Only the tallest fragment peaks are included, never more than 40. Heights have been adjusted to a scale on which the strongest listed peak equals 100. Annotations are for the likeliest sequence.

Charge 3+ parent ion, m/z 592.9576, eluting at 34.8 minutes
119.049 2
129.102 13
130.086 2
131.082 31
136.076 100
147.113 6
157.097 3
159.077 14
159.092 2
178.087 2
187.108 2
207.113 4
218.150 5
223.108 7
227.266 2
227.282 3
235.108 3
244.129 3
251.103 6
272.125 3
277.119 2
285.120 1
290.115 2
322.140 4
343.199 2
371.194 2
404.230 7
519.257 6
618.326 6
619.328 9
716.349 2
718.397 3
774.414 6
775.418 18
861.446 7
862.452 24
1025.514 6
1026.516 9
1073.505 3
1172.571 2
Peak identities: {"y1 +K": 147.113, "y9": 1073.505, "y10 +V": 1172.571, "b2 +GV": 157.097, "b3 +D": 272.125, "b4 +V": 371.194, "y1-17": 130.086, "a2": 129.102, "a3": 244.129, "a4": 343.199, "VS internal": 187.108, "YA-28 internal": 207.113, "YA internal": 235.108, "imm. Y": 136.076}
Suggested sequence: GVDVYAVSTDTHFTHK
Confidence in the match: high, 90%
Competing matches: none
Monoisotopic mass: 1775.8479 Da | Precursor mass error: +1.7 ppm | Explained intensity: 44% | Cleavages seen: 6 of 15 | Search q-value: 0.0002 | Neutral mass: 1775.851 Da | Residues whose order the peaks leave open: G1-V2, Y5-A6, S8-H15

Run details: Peptides were generated by digestion with trypsin. Note that fragmentation was by HCD.